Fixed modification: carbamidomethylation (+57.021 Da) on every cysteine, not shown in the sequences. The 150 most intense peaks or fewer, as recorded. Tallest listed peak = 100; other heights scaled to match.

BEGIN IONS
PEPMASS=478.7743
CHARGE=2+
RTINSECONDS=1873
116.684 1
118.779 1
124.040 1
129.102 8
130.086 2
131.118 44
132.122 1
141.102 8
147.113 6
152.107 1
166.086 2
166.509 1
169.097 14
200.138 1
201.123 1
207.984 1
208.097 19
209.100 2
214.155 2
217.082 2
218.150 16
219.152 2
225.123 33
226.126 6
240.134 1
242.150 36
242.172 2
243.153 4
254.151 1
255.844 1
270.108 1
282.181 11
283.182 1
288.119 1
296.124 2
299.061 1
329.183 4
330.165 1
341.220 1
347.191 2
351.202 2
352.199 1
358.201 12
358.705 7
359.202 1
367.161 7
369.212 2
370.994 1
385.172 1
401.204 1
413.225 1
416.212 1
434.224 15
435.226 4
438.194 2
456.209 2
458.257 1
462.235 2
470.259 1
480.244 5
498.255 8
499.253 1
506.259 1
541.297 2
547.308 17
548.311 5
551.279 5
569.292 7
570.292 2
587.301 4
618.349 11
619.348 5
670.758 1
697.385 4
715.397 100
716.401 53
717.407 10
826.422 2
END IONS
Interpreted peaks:
147.113 y1
218.150 y2
347.191 y3
434.224 y4
547.308 y5
618.349 y6
715.397 y7
358.201 y7^2
242.150 b2
129.102 y1-H2O
130.086 y1-NH3
200.138 y2-H2O
201.123 y2-NH3
329.183 y3-H2O
330.165 y3-NH3
416.212 y4-H2O
697.385 y7-H2O
413.225 y8-H2O^2
225.123 b2-NH3
214.155 a2
470.259 p-NH3^2
141.102 internal PA-CO
169.097 internal PA
217.082 internal SE
270.108 internal SEA-H2O
282.181 internal PAL
288.119 internal SEA
369.212 internal PALS
401.204 internal ALSE
498.255 internal PALSE
569.292 internal PALSEA
219.152 y2+i
226.126 b2-NH3+i
243.153 b2+i
283.182 internal PAL+i
358.705 y7^2+i
435.226 y4+i
548.311 y5+i
570.292 internal PALSEA+i
619.348 y6+i
716.401 y7+i
717.407 y7+2i
Match: LQPALSEAK (confidence 99%)
Modified residues: none
Calculated mass: 955.5338 Da
Precursor mass error: +0.2 ppm
Explained intensity: 78%
Bonds covered: 7 of 8
Taxon: Homo sapiens

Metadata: The sample was prepared from Homo sapiens. The experiment used HCD for fragmentation.